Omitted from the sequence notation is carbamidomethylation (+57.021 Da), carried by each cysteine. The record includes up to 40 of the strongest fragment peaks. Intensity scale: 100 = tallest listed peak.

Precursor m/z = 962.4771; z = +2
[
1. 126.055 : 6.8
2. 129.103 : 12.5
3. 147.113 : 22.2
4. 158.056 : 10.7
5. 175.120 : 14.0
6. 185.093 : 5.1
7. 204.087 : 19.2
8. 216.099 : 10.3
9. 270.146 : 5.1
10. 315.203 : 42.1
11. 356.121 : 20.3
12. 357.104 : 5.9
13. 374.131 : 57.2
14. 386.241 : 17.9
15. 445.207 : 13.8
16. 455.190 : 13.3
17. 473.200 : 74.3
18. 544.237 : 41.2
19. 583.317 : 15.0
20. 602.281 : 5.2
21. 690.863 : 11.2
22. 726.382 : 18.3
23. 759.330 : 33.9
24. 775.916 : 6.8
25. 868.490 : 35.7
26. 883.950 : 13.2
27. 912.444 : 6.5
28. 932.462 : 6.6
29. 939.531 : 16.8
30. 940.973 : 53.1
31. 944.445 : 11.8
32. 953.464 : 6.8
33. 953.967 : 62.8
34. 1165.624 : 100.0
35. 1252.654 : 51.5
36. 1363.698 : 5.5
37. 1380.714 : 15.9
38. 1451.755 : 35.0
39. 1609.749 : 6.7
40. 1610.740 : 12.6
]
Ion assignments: 147.113 y1, 315.203 y3, 386.241 y4, 868.490 y8, 939.531 y9, 1165.624 y11, 583.317 y11++, 1252.654 y12, 1380.714 y13, 690.863 y13++, 1451.755 y14, 726.382 y14++, 775.916 y15++, 883.950 y17++, 158.056 b1, 374.131 b3, 473.200 b4, 544.237 b5, 759.330 b7, 1609.749 b15, 129.103 y1-H2O, 1363.698 y13-NH3, 356.121 b3-H2O, 357.104 b3-NH3, 455.190 b4-H2O, 445.207 a4, 953.464 p-H2O++, 953.967 p-NH3++, 185.093 internal SP, 216.099 internal QS, 1610.740 b15 M+1
Putative peptide: [Carbamyl]-NTDVAQSPEAPKQEAPAK
Reliability: 99%
PTMs: carbamylation on the N-terminus; Molecular formula: C80H130N24O31; Calculated mass: 1922.9334 Da; Error: +3.3 ppm; Backbone bonds with an ion: 11 of 17; From protein: Ribosome-binding protein 1 (RRBP1, Q9P2E9); Location: 609-626; Taxon: Homo sapiens; Residues the ladder does not order: T2-D3, P8-E9, P11-E14, P16-A17

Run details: The sample derives from Homo sapiens. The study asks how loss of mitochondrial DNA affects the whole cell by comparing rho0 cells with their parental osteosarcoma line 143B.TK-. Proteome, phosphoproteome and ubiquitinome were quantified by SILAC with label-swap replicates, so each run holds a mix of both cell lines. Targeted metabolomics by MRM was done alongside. Sample conditions: material: cells; strain: 143B.TK- and its rho0 derivative (mixed); method: SILAC labelling, Q Exactive; silac mix: rho0 cells versus parental 143B.TK- cells. Enzyme used for proteolysis: trypsin. Fragment ions were generated by HCD.